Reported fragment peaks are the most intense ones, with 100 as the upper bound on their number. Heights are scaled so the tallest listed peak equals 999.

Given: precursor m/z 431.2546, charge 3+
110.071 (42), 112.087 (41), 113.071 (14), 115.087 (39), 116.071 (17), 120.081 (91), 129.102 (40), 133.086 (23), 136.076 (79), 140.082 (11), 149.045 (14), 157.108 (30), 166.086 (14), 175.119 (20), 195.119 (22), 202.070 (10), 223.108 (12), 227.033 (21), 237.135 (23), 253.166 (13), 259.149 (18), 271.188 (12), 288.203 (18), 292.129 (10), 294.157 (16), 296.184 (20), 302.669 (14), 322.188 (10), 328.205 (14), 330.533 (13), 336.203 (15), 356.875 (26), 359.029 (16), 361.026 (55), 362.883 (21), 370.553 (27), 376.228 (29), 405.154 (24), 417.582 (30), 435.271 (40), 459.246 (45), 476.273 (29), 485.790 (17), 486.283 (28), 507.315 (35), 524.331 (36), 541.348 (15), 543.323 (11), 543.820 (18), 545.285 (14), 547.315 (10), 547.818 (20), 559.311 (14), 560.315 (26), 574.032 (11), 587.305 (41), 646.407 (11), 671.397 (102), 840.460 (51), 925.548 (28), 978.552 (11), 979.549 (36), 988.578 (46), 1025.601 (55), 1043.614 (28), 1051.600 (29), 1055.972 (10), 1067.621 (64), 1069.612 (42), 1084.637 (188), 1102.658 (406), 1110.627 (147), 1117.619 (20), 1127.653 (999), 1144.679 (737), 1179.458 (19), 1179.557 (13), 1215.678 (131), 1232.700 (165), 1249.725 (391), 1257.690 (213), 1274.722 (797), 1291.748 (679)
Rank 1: RRYQPRLRF (confidence 0.90)
Modified residues: none
Elemental formula: C58H94N22O12
Monoisotopic mass: 1290.7422 Da
Explained intensity: 20%
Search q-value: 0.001
Protein match: Chondroitin sulfate glucuronyltransferase (CHPF2, Q9P2E5)
Residues: 416-424
Observed mass: 1290.742 Da
Order not shown by the fragments: P5-R6
Fragment ions:
112.09 → imm R-NH3
120.08 → imm F
136.08 → imm Y
157.11 → b(2)++
166.09 → y(1)
294.16 → b(4)-NH3++
296.18 → b(2)-NH3
302.67 → b(4)++
322.19 → y(2)
336.20 → y(5)-NH3++
435.27 → y(3)
459.25 → b(3)-NH3
476.27 → b(3)
485.79 → b(7)++
587.31 → b(4)-NH3
671.40 → y(5)-NH3
840.46 → b(6)-NH3
979.55 → y(7)
1291.75 → precursor

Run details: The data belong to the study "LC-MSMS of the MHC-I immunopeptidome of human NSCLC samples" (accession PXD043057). Derived from Homo sapiens. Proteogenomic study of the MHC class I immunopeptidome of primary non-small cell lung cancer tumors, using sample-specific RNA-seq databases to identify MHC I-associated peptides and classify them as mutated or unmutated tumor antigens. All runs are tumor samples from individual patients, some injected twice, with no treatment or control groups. Sample conditions: material: lung tumor tissue; clinical group: non-small cell lung carcinoma; extract: MHC class I immunoprecipitation (W6/32), eluted peptides. These are peptides measured without any protease digest. The measurements were made on orbitrap.